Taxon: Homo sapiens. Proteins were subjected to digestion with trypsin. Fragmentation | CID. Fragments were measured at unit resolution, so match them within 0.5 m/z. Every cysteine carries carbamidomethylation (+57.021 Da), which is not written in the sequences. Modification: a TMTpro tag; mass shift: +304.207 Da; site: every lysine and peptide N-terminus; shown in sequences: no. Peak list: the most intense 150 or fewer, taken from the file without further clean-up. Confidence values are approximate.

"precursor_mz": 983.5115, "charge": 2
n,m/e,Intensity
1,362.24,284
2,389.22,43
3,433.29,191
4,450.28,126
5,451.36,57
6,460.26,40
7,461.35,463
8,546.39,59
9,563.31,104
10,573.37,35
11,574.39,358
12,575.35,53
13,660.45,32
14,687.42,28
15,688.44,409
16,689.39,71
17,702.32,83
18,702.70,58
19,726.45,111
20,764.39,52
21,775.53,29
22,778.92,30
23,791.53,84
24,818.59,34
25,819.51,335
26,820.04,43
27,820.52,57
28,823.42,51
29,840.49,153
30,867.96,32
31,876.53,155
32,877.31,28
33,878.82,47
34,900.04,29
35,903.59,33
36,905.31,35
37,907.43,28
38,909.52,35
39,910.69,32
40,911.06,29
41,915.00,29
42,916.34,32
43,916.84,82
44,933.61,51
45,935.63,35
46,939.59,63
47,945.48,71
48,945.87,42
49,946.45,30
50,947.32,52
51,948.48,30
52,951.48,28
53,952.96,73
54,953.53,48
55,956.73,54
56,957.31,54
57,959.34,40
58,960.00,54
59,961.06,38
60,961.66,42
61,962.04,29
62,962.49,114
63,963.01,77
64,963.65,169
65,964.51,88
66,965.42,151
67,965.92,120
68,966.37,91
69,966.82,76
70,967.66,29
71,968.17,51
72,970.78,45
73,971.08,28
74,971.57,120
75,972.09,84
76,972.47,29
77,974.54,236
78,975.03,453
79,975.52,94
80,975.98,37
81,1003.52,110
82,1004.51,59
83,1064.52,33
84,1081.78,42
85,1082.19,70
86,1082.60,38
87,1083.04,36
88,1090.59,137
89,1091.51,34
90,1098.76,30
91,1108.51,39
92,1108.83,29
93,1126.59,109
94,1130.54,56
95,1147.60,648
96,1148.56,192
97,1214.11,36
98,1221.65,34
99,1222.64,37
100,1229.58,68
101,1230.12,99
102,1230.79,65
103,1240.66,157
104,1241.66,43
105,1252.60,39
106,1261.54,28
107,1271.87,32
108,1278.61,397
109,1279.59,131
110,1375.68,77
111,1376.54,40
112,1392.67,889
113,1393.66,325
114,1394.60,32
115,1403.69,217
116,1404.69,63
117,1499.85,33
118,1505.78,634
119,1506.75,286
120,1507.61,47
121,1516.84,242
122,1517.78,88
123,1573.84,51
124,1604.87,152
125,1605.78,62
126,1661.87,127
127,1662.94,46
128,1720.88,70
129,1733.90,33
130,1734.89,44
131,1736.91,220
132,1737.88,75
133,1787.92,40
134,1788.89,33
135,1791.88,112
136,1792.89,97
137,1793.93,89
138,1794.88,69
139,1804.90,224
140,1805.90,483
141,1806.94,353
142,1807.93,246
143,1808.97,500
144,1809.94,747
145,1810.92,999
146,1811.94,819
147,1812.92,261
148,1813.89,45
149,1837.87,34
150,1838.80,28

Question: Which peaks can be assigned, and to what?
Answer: 450.28 [y4], 563.31 [y5 +L], 726.45 [y6 +Y], 840.49 [y7 +N], 1003.52 [y8 +Y], 1090.59 [y9 +S], 1147.60 [y10 +G], 1278.61 [y11 +M], 1392.67 [y12 +N], 1505.78 [y13 +I], 1604.87 [y14 +V], 362.24 [b1 +G], 461.35 [b2 +V], 574.39 [b3 +I], 688.44 [b4 +N], 819.51 [b5 +M], 876.53 [b6 +G], 963.65 [b7 +S], 1126.59 [b8 +Y], 1240.66 [b9 +N], 1403.69 [b10 +Y], 1516.84 [b11 +L], 1573.84 [b12 +G], 1720.88 [b13 +F], 1791.88 [b14 +A], 823.42 [y7-NH3], 1130.54 [y10-NH3], 945.48 [b7-H2O], 1108.51 [b8-H2O], 1222.64 [b9-H2O], 1499.85 [b11-NH3], 660.45 [a4], 791.53 [a5], 433.29 [a2 or y4-NH3], 974.54 [precursor-H2O++], 575.35 [b3 13C], 689.39 [b4 13C], 964.51 [b7 13C], 1004.51 [y8 13C], 1091.51 [y9 13C], 1148.56 [y10 13C], 1241.66 [b9 13C], 1279.59 [y11 13C], 1393.66 [y12 13C], 1404.69 [b10 13C], 1506.75 [y13 13C], 1517.78 [b11 13C], 1605.78 [y14 13C], 1792.89 [b14 13C]

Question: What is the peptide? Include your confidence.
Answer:
  GVINMGSYNYLGFAR (confidence 99%)

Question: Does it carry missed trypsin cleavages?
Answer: Zero.